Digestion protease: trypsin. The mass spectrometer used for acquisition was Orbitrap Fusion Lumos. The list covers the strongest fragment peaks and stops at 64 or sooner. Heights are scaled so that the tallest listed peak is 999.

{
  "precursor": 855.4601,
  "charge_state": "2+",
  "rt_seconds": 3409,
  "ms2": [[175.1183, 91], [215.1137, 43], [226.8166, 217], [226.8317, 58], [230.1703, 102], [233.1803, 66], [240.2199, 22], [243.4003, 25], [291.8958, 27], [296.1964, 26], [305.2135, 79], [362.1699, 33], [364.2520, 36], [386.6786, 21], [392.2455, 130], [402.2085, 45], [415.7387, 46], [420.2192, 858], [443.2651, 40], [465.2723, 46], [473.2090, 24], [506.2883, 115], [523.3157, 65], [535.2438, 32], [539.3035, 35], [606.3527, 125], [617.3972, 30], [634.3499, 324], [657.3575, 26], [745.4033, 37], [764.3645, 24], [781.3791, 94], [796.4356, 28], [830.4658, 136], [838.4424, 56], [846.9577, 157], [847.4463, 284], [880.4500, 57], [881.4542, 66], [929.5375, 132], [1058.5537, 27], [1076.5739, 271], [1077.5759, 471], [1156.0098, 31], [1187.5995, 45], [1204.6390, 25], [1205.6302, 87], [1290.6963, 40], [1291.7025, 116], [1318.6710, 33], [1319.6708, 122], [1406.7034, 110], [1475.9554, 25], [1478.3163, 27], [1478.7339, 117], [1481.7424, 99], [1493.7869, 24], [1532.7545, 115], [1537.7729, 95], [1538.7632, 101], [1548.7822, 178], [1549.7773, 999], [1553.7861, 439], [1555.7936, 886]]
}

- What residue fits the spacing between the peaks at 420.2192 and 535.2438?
  Spacing 115.0246 -> aspartate (D), residue mass 115.0269.

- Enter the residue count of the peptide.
  13 residues.

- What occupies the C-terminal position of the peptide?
  R, arginine.

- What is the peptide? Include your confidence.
  [TMTpro]-SNQPVVFVDSTGR, 0.99

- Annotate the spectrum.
  * 175.1183 = y1
* 215.1137 = y2-NH3
* 296.1964 = int. PVV
* 305.2135 = whole tag
* 362.1699 = int. FVD
* 364.2520 = a1
* 392.2455 = b1
* 402.2085 = y4-H2O
* 420.2192 = y4
* 443.2651 = int. PVVF
* 506.2883 = b2
* 535.2438 = y5
* 606.3527 = a3
* 634.3499 = b3
* 657.3575 = int. PVVFVD
* 781.3791 = y7
* 830.4658 = b5
* 880.4500 = y8
* 929.5375 = b6
* 1058.5537 = y10-H2O
* 1076.5739 = y10
* 1187.5995 = y11-NH3
* 1204.6390 = y11
* 1290.6963 = b9
* 1318.6710 = y12